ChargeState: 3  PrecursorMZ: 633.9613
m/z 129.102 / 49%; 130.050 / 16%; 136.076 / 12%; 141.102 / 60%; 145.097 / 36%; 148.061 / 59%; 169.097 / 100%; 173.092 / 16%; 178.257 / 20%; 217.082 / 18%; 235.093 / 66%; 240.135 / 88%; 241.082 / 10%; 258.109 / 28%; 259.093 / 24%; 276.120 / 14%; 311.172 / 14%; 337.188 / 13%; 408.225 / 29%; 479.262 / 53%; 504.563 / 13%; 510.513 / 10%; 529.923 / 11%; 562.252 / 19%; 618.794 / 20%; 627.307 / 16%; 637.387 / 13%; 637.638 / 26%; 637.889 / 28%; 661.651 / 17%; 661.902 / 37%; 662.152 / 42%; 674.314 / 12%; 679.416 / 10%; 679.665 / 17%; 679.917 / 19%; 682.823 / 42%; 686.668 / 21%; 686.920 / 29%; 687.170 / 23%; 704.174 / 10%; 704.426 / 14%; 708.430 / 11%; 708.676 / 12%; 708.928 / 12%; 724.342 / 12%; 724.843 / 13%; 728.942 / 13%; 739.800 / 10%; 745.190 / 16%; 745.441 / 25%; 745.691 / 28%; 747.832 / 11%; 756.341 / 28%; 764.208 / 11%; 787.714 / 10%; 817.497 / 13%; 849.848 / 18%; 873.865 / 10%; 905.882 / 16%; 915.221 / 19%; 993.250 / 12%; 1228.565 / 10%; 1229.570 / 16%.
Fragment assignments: y1 +E 148.061, y2 +Q 276.120, b2 +DT 217.082, b3(2+) +K 173.092, b9(2+) 562.252, b10(2+) +L 618.794, b11(2+) +Q 682.823, b12(2+) +M[Oxidation] 756.341, y1-18 130.050, y2-18 258.109, y2-17 259.093, b11-17(2+) 674.314, b12-17(2+) 747.832, immonium Y 136.076
Top candidate: DTKNRYC[Carbamidomethyl]GQLQM[Oxidation]IQE
How sure: very high, 99%
Mods: carbamidomethylation on C7 and oxidation on M12 | Elemental formula: C77H126N24O28S2 | Calculated monoisotopic mass: 1898.8615 Da | Share of listed intensity explained: 21% | Protein: Keratin, type I cytoskeletal 9 (KRT9, P35527) | Residues: 400-414 | Organism: Homo sapiens | Measured neutral mass: 1898.862 Da | Order taken from the database: D1-T2, N4-Q9

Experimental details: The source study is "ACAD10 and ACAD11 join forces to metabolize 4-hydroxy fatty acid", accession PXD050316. Material from Homo sapiens was analysed. Experimental condition: material: cell lysate affinity pull-down; extract: anti-HA pull-down. Digestion was done with Glu-C. Instrument used: Orbitrap Fusion Lumos. Fragmentation used: HCD.